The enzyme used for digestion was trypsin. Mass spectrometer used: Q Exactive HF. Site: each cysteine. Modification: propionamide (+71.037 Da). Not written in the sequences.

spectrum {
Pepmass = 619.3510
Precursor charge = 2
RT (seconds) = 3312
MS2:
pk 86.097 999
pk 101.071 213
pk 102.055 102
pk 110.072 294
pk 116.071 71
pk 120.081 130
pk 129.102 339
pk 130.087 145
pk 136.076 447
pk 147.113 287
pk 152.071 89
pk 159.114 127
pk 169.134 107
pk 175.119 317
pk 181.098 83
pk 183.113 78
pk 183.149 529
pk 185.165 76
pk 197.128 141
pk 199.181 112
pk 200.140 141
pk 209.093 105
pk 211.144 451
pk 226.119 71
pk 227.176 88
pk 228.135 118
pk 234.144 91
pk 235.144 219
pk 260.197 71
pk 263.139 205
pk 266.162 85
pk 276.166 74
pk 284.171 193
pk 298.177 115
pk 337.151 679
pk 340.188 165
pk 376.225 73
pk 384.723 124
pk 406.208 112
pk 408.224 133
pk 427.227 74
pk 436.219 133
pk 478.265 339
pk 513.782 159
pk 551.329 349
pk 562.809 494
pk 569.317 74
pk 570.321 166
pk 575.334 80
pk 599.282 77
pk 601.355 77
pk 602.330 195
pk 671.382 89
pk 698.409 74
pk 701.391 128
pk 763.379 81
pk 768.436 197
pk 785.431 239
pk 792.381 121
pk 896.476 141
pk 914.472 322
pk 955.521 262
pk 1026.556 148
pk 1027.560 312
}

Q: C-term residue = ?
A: K, that is, lysine.

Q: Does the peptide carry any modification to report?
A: The answer is no.

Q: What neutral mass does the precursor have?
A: The calculation (m/z − 1.00728) × 2 returns 1236.687 Da.

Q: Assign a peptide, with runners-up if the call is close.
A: LPLESFPGIHK
Estimated probability: 99%

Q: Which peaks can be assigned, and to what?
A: [(147.113, "y_1"), (284.171, "y_2"), (551.329, "y_5"), (276.166, "y_5 2+"), (785.431, "y_7"), (914.472, "y_8"), (1027.560, "y_9"), (562.809, "y_10 2+"), (211.144, "b_2"), (129.102, "y_1-H2O"), (130.087, "y_1-NH3"), (266.162, "y_2-H2O"), (183.149, "a_2"), (340.188, "int. PLE"), (86.097, "immonium L/I"), (102.055, "immonium E"), (110.072, "immonium H"), (120.081, "immonium F")]

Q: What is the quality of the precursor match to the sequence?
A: The expected m/z is 619.3506, making the error +0.6 ppm.